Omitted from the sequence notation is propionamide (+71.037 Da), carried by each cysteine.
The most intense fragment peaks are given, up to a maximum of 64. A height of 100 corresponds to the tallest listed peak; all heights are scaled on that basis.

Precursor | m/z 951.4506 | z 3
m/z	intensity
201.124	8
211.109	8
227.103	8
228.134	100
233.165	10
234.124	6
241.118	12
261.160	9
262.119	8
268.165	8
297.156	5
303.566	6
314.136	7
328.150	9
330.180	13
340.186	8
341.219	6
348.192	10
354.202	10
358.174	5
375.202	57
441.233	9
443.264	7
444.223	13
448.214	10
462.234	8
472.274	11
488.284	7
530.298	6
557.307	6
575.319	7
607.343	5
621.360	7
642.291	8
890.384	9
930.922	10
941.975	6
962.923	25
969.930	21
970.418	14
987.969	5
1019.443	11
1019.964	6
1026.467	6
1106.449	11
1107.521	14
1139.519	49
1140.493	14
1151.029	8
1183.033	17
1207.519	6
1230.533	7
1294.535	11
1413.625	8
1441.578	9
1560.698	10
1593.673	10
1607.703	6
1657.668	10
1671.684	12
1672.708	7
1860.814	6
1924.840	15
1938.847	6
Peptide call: LNFLSPELPAVSE[Methyl]FSTSETM[Oxidation]GHSADR
Estimated probability: 0.80
Alternatives: anything else (0.20)
Measured neutral mass: 2851.330 Da
Assignments: 448.214 = y4, 642.291 = y6, 890.384 = y8, 1106.449 = y10, 1294.535 = y12, 1671.684 = y15, 1938.847 = y18, 969.930 = y18++, 1026.467 = y19++, 1139.519 = y21++, 1183.033 = y22++, 228.134 = b2, 375.202 = b3, 488.284 = b4, 575.319 = b5, 1230.533 = y12-CH4SO, 1107.521 = y21-CH4SO++, 1151.029 = y22-CH4SO++, 211.109 = b2-NH3, 358.174 = b3-NH3, 557.307 = b5-H2O, 201.124 = int. LS, 227.103 = int. PE, 233.165 = int. FL-CO, 234.124 = int. NF-CO, 261.160 = int. FL, 262.119 = int. NF, 268.165 = int. PAV, 314.136 = int. SPE, 330.180 = int. FLS-H2O, 340.186 = int. PEL, 348.192 = int. FLS, 462.234 = int. NFLS, 607.343 = int. PELPAV

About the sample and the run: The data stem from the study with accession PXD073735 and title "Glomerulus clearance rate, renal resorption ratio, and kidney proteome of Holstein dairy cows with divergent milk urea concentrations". The sample comes from Bos taurus. The sample: strain: German Holstein; material: kidney cortex and medulla; medium: total mixed ration, 15% crude protein. The proteins were cleaved with trypsin. The mass spectrometer was Q Exactive HF.